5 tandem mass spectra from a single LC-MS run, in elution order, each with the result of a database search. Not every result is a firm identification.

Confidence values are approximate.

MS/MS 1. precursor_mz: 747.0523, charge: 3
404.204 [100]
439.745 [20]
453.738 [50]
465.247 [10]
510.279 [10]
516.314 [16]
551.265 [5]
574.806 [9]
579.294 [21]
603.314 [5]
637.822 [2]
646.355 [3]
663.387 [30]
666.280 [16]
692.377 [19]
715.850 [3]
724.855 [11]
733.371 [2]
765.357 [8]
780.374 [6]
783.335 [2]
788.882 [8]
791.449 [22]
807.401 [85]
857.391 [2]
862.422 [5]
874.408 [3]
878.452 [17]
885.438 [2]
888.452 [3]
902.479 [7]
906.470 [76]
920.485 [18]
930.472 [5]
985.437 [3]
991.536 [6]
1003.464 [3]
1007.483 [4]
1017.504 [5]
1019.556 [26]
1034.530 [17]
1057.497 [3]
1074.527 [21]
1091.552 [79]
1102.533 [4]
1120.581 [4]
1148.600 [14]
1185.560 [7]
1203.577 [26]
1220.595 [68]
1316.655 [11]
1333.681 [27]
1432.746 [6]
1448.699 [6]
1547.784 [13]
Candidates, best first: no reliable match

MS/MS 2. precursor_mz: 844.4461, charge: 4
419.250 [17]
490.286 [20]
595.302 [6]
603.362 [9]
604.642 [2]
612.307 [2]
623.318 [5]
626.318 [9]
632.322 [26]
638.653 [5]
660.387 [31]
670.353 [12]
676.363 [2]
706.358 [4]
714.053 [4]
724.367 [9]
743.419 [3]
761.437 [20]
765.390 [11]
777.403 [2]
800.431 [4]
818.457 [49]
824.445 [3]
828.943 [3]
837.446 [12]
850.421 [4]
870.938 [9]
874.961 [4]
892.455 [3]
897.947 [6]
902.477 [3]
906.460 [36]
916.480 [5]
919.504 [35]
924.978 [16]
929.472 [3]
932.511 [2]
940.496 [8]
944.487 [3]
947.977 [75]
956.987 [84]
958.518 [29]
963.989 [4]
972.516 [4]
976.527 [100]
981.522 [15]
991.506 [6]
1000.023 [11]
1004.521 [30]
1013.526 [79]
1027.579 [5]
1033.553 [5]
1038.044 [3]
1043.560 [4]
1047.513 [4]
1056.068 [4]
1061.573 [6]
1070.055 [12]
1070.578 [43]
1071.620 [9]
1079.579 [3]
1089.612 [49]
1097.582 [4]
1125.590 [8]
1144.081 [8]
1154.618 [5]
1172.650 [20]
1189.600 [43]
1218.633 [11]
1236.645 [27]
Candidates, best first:
1) ITGPVGKEM[Dioxidation]LMPKDPNATIIM[Oxidation]LGTGTGIAPFR, 0.50
2) ITGPVGKEMLM[Dioxidation]PKDPNATIIM[Oxidation]LGTGTGIAPFR, 0.40
The site of the modification is ambiguous.
Interpreted peaks for the leading candidate:
490.29 y4
603.36 y5
660.39 y6
761.44 y7
818.46 y8
919.50 y9
976.53 y10
1089.61 y11
1236.65 y12
1189.60 b11
595.30 b11^2
765.39 b14^2
870.94 b16^2
906.46 b17^2
604.64 b17^3
956.99 b18^2
1013.53 b19^2
1070.06 b20^2
800.43 b22^3
743.42 y7-H2O
902.48 y9-NH3
958.52 y10-H2O
1172.65 y12-CH4SO
1218.63 y12-H2O
972.52 y19-NH3^2
897.95 b17-NH3^2
947.98 b18-H2O^2
1004.52 b19-H2O^2
1125.59 p^3
623.32 int PKDPNA

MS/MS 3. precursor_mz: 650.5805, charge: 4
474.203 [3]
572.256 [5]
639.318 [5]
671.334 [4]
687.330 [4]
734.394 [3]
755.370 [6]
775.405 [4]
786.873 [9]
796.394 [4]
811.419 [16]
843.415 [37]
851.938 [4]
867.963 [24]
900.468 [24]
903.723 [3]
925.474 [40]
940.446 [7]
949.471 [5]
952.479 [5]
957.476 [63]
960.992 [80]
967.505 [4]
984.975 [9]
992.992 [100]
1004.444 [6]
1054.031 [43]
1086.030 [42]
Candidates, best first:
1) VINTWADIINRANLGM[Oxidation]EVMHER isolated at M+1, 0.65
2) VINTWADIINRANLGMEVM[Oxidation]HER isolated at M+1, 0.15
The site of the modification is ambiguous.
Organism: Arabidopsis thaliana
Interpreted peaks for the leading candidate:
572.26 y4
671.33 y5
474.20 y7^2
1004.44 y8
786.87 y13^2
843.42 y14^2
957.48 y16^2
992.99 y17^2
1086.03 y18^2
811.42 y14-CH4SO^2
925.47 y16-CH4SO^2
960.99 y17-CH4SO^2
1054.03 y18-CH4SO^2

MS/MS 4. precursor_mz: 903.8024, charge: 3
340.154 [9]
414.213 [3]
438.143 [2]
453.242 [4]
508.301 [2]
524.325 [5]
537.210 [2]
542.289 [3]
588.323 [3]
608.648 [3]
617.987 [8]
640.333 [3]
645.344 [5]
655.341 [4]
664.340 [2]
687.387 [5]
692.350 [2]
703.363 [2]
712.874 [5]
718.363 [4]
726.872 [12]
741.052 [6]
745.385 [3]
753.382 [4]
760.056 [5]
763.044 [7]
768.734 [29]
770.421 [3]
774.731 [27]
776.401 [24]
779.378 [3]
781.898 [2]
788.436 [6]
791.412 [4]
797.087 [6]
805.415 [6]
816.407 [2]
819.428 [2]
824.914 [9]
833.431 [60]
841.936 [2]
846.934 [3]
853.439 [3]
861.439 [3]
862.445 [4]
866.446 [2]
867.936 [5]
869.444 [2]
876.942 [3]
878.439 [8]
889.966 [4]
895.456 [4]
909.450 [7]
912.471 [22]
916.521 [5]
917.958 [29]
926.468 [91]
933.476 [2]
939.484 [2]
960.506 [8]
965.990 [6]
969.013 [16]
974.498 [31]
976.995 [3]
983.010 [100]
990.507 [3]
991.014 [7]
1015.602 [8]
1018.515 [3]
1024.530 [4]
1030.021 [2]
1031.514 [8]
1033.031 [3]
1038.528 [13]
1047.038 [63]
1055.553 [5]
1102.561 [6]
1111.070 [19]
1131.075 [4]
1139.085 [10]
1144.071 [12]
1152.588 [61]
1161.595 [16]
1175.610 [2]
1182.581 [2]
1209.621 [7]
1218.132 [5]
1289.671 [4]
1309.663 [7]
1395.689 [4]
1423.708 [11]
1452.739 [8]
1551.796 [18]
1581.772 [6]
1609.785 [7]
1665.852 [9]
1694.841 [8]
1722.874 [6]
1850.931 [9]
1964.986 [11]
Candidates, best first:
1) NK[Dimethyl]PGVYTKVC[Carbamidomethyl]NYVNWIQQTIAAN, 0.85
Theoretical neutral mass: 2708.3745 Da
Matched intensity: 63%
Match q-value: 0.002
Organism: Sus scrofa
Interpreted peaks:
745.39 y7
524.33 b5
687.39 b6
788.44 b7
916.52 b8
1015.60 b9
508.30 b9^2
1175.61 b10
588.32 b10^2
1289.67 b11
645.34 b11^2
1452.74 b12
726.87 b12^2
1551.80 b13
776.40 b13^2
1665.85 b14
833.43 b14^2
926.47 b15^2
1964.99 b16
983.01 b16^2
1047.04 b17^2
1111.07 b18^2
1161.60 b19^2
1218.13 b20^2
770.42 b7-H2O
718.36 b12-NH3^2
824.91 b14-NH3^2
917.96 b15-NH3^2
974.50 b16-NH3^2
1038.53 b17-NH3^2
1102.56 b18-NH3^2
1152.59 b19-H2O^2
1209.62 b20-NH3^2
414.21 int NWI
438.14 int C[Carbamidomethyl]NY

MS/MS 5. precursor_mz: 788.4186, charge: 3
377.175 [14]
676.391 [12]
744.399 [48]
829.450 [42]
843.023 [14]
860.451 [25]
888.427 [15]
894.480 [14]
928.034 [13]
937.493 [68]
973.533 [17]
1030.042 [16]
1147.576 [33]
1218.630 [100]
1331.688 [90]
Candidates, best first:
1) AAYALSEGLGVIAC[Propionamide]IGEKLEER, 0.40
Interpreted peaks:
860.45 y7
973.53 y8
1147.58 y9
1218.63 y10
1331.69 y11
744.40 y13^2
829.45 y15^2
937.49 y17^2
377.18 b4

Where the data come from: The sample was prepared from Arabidopsis thaliana. The sample: strain: Col-0; time: 2.5 weeks growth; medium: soil, 16 hour photoperiod. Cleaved with trypsin. MS instrument: Q Exactive.